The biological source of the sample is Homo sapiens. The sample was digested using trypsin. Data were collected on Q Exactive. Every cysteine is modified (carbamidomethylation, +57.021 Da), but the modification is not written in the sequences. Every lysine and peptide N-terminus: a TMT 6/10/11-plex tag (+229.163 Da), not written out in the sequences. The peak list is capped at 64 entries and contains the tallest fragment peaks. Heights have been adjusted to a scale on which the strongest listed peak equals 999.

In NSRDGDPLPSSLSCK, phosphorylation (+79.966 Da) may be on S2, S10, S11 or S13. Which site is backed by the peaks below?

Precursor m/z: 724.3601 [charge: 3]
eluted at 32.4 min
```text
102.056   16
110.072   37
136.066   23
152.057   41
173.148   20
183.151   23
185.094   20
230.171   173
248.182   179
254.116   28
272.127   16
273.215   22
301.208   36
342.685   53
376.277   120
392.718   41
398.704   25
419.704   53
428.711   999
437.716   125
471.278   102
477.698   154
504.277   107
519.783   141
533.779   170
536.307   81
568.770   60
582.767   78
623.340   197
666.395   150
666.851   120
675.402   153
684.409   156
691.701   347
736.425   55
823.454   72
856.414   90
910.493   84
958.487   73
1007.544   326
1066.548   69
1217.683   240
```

S2 carries the modification: NS(ph)RDGDPLPSSLSCK. The ion evidence from b6(2+) at 477.698, y7 at 1007.544 and y9 at 1217.683 matches a modified S2 and not a modification on S10. The ion evidence from b6(2+) at 477.698, y7 at 1007.544 and y9 at 1217.683 matches a modified S2 and not a modification on S11. The evidence from y3 at 623.340, y7 at 1007.544 and y9 at 1217.683 fits S2 and not S13.

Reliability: confident
Interpreted peaks:
m/z 185.094: internal PS
m/z 230.171: whole tag
m/z 254.116: internal PSS-18
m/z 272.127: internal PSS
m/z 342.685: b4-98(2+)
m/z 376.277: y1
m/z 428.711: b6-98(2+)
m/z 477.698: b6(2+)
m/z 504.277: y7(2+)
m/z 533.779: b8-98(2+)
m/z 536.307: y2
m/z 582.767: b8(2+)
m/z 623.340: y3
m/z 666.851: y10(2+)
m/z 691.701: parent-98(3+)
m/z 736.425: y4
m/z 823.454: y5
m/z 856.414: b6-98
m/z 910.493: y6
m/z 1007.544: y7
m/z 1066.548: b8-98
m/z 1217.683: y9